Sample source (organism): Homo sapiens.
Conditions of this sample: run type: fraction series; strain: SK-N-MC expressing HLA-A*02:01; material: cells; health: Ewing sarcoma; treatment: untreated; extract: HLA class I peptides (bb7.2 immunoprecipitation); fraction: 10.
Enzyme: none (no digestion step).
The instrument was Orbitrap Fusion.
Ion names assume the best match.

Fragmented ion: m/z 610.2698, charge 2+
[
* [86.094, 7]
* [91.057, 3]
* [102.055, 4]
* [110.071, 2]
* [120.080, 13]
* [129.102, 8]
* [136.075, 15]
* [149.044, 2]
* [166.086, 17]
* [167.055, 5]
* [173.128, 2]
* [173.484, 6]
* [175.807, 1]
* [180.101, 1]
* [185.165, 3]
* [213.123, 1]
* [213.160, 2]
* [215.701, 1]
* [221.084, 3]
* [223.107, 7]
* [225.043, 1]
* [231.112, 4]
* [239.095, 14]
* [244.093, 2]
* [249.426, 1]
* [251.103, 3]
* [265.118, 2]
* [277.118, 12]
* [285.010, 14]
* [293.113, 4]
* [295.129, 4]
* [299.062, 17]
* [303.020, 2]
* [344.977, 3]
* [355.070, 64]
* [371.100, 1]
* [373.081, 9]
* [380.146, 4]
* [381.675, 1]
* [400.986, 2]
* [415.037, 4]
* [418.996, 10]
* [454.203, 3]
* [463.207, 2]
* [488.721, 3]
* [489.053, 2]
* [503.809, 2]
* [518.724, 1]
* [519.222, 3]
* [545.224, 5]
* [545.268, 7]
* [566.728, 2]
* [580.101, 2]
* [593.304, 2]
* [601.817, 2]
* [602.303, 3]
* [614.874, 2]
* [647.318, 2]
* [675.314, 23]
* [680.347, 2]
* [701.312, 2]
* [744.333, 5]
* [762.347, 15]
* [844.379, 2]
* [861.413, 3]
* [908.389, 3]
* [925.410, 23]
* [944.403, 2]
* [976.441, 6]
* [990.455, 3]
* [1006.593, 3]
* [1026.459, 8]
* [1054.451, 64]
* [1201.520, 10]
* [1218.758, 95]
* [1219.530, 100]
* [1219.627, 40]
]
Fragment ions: 1219.53 [prec] | 1054.45 [b9] | 925.41 [b8] | 675.31 [b6] | 166.09 [y1] | 762.35 [b7] | 136.08 [immonium Y] | 120.08 [immonium F] | 277.12 [y2-H2O] | 1026.46 [a9] | 744.33 [b7-H2O] | 545.22 [y4] | 102.06 [immonium E] | 380.15 [internal SYE] | 295.13 [y2] | 861.41 [b8-CH4SO] | 990.46 [b9-CH4SO] | 519.22 [b4] | 908.39 [b8-NH3] | 454.20 [b8-H2O++] | 944.40 [y8] | 647.32 [a6] | 463.21 [b8++] | 701.31 [y6] | 518.72 [b9-H2O++] | 381.68 [b7++]
Matches:
1. KM[Oxidation]NEGVSYEF: firm
PTMs: oxidation on M2
Calculated mass: 1218.5227 Da
Mass error: +1.9 ppm
Intensity explained: 46%
Backbone bonds with an ion: 6 of 9
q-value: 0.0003
Organism: Homo sapiens
Measured neutral mass: 1218.525 Da
Residues whose order the peaks leave open: K1-M2, N3-E4, G5-V6